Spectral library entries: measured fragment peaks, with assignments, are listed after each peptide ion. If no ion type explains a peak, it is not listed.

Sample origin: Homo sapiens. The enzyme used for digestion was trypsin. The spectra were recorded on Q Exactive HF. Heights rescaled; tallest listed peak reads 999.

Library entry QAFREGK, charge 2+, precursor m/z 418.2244
101.071 | 95 a_1
102.055 | 17 E immonium
120.081 | 417 F immonium
129.102 | 548 y_1-H2O
129.113 | 28 R immonium
130.086 | 264 y_1-NH3
130.104 | 22 y_1-H2O isotope
147.113 | 186 y_1
172.108 | 132 a_2
182.092 | 144 b_2-H2O
183.076 | 29 b_2-NH3
186.123 | 65 y_2-H2O
187.108 | 22 y_2-NH3
200.102 | 39 b_2
204.134 | 272 y_2
286.153 | 17 internal-RE
307.655 | 31 b_5-H2O^2+
315.165 | 94 y_3-H2O
318.677 | 18 y_5^2+
333.177 | 67 y_3
336.166 | 68 b_6-H2O^2+
343.171 | 19 internal-REG
345.171 | 699 b_6^2+
354.193 | 34 y_6^2+
409.219 | 999 precursor-H2O^2+
409.713 | 903 precursor-NH3^2+
471.265 | 16 y_4-H2O
472.251 | 36 y_4-NH3
486.244 | 197 b_4-NH3
489.278 | 122 y_4
614.302 | 27 b_5-H2O
615.289 | 160 b_5-NH3
618.337 | 74 y_5-H2O
619.320 | 82 y_5-NH3
636.345 | 454 y_5
671.319 | 23 b_6-H2O
672.312 | 250 b_6-NH3
689.337 | 131 b_6
707.380 | 260 y_6
Certainty: 99%

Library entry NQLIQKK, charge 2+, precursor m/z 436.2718
101.071 | 139 Q immonium
129.102 | 939 y_1-H2O
130.086 | 263 y_1-NH3
147.113 | 468 y_1
225.098 | 101 b_2-H2O
226.082 | 707 b_2-NH3
242.149 | 268 internal-QL
243.109 | 878 b_2
257.161 | 122 internal-QK
257.197 | 59 y_2-H2O
275.207 | 454 y_2
356.192 | 274 b_3
370.243 | 412 internal-IQK
370.740 | 256 y_6-NH3^2+
385.255 | 221 y_3-H2O
386.239 | 273 y_3-NH3
403.267 | 146 y_3
516.350 | 572 y_4
629.434 | 999 y_5
Certainty: 99%

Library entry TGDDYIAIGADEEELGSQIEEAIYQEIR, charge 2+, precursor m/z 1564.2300
136.076 | 214 Y immonium
157.134 | 42 internal-IA-CO
159.077 | 34 b_2
175.119 | 329 y_1
185.129 | 52 internal-IA
249.158 | 57 internal-YI-CO
251.101 | 49 internal-DY-CO
274.103 | 121 b_3
277.155 | 93 internal-YI
279.098 | 222 internal-DY
288.083 | 56 internal-GDD
288.203 | 340 y_2
348.191 | 123 internal-YIA
357.175 | 48 internal-IGAD
371.120 | 195 b_4-H2O
387.186 | 48 internal-ELGS
389.130 | 442 b_4
392.183 | 201 internal-DYI
394.122 | 54 internal-DDY
417.245 | 243 y_3
451.146 | 103 internal-GDDY
458.225 | 59 internal-SQIE
463.218 | 182 internal-DYIA
524.200 | 316 a_5
534.183 | 390 b_5-H2O
545.306 | 374 y_4
552.196 | 497 b_5
637.283 | 175 a_6
647.265 | 249 b_6-H2O
665.277 | 244 b_6
708.367 | 999 y_5
718.303 | 593 b_7-H2O
736.315 | 481 b_7
821.456 | 397 y_6
831.386 | 116 b_8-H2O
849.395 | 163 b_8
888.405 | 46 b_9-H2O
892.489 | 419 y_7
1021.534 | 303 y_8
1150.572 | 434 y_9
1263.660 | 214 y_10
1374.677 | 39 y_11-NH3
1391.695 | 115 y_11
1478.735 | 140 y_12
1535.775 | 549 y_13
1777.866 | 143 y_15
1906.912 | 46 y_16
2035.952 | 46 y_17
2463.160 | 49 y_22
Certainty: 99%

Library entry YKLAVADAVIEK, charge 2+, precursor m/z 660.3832
129.102 | 999 y_1-H2O
130.086 | 27 y_1-NH3
136.076 | 134 Y immonium
147.113 | 82 y_1
242.147 | 16 internal-AVA
258.145 | 72 y_2-H2O
276.156 | 32 y_2
286.140 | 29 internal-VAD
292.165 | 253 b_2
313.226 | 23 internal-KLA
355.235 | 76 internal-LAVA
357.177 | 362 internal-AVAD
387.239 | 35 b_3-H2O
389.240 | 116 y_3
405.248 | 148 b_3
412.291 | 15 internal-KLAV
476.283 | 34 b_4
559.346 | 99 y_5
578.854 | 54 y_11^2+
674.366 | 33 y_6
745.409 | 119 y_7
761.423 | 19 b_7
844.484 | 108 y_8
915.514 | 241 y_9
1028.597 | 274 y_10
Certainty: 90%
Other contenders: YKLAVADVAIEK - 5%

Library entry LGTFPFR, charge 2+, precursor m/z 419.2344
120.081 | 348 F immonium
143.118 | 140 a_2
159.077 | 45 internal-GT
171.113 | 204 b_2
175.119 | 515 y_1
245.129 | 69 internal-FP
254.149 | 141 b_3-H2O
272.159 | 51 b_3
305.160 | 59 y_2-NH3
322.188 | 71 y_2
353.687 | 202 y_6-H2O^2+
402.214 | 306 y_3-NH3
549.285 | 48 y_4-NH3
566.309 | 331 y_4
667.359 | 342 y_5
706.367 | 397 y_6-H2O
724.377 | 999 y_6
Certainty: 99%